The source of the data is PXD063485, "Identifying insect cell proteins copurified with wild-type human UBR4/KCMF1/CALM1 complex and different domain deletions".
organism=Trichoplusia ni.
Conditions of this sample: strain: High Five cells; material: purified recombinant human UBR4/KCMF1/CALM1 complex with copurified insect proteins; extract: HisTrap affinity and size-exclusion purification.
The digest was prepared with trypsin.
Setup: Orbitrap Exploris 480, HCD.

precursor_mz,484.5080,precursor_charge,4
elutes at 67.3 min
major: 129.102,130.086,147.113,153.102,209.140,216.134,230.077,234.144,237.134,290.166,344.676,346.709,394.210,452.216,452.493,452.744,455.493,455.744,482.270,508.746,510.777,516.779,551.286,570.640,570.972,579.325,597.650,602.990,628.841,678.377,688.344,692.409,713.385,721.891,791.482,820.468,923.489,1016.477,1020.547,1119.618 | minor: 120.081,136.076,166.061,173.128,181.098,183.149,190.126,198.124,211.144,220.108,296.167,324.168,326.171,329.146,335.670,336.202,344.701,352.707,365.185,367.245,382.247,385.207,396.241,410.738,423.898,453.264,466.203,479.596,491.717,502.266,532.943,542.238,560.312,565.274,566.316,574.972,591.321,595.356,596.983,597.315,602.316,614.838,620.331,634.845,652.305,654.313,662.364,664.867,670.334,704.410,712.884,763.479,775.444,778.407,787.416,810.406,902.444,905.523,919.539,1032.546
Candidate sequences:
1. [Carbamidomethyl]-APIRPDLVNDVHVSMSK | fairly confident
Modified residues: carbamidomethylation on the N-terminus
Elemental formula: C83H139N25O26S
Error: -0.8 ppm
Intensity explained: 51%
Backbone bonds with an ion: 13 of 16
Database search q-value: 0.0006
Protein match: 60S ribosomal protein L4 (LOC113508986, A0A7E5X5U8)
Explained peaks: 129.102 [y1-H2O]; 130.086 [y1-NH3]; 147.113 [y1]; 198.124 [a2]; 216.134 [y2-H2O]; 234.144 [y2]; 324.168 [HVS internal]; 326.171 [PDL internal]; 329.146 [VND internal]; 335.670 [y6-H2O(2+)]; 336.202 [VHV internal]; 344.676 [y6(2+)]; 365.185 [y3]; 367.245 [PIR internal]; 385.207 [y7-H2O(2+)]; 394.210 [y7(2+)]; 410.738 [b7(2+)]; 452.216 [y4]; 452.493 [y16(4+)]; 452.744 [y16(4+) isotope]; 466.203 [NDVH internal]; 482.270 [IRPD internal]; 508.746 [y9(2+)]; 532.943 [y14(3+)]; 551.286 [y5]; 570.640 [y15(3+)]; 570.972 [y15(3+) isotope]; 579.325 [PIRPD internal]; 602.990 [y16(3+)]; 654.313 [PDLVND internal]; 670.334 [y6-H2O]; 688.344 [y6]; 692.409 [PIRPDL internal]; 787.416 [y7]; 820.468 [b7]; 902.444 [y8]; 919.539 [b8]; 1016.477 [y9]